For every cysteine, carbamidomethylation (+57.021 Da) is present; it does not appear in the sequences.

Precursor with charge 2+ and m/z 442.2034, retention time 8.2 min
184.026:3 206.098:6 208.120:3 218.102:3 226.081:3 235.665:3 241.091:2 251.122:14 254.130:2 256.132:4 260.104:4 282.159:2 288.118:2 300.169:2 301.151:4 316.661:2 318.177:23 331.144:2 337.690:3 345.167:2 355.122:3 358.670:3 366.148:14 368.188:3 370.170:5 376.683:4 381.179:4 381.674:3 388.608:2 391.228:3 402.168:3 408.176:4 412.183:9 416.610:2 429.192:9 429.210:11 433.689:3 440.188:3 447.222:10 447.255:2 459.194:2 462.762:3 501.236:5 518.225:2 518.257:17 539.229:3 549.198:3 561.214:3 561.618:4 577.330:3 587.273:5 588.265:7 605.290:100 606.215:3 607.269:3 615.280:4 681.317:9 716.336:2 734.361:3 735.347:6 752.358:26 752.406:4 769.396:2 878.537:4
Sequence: MFSAENGK
Reliability: 99%
Other possibilities: none
Mods: none; Formula: C37H58N10O13S; Mass error: +1.9 ppm; Intensity explained: 59%; Bonds covered: 5 of 7; Observed mass: 882.392 Da
Annotated peaks:
* 318.18 = y3
* 447.22 = y4
* 518.26 = y5
* 605.29 = y6
* 752.36 = y7
* 376.68 = y7(2+)
* 366.15 = b3
* 300.17 = y3-18
* 301.15 = y3-17
* 429.21 = y4-18
* 501.24 = y5-17
* 587.27 = y6-18
* 588.27 = y6-17
* 251.12 = a2
* 433.69 = precursor-17(2+)
* 288.12 = int SAE

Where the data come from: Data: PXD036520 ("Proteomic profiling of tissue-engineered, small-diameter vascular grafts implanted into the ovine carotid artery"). Sample origin: Ovis aries. Proteolytic enzyme: trypsin. The instrument was timsTOF Pro.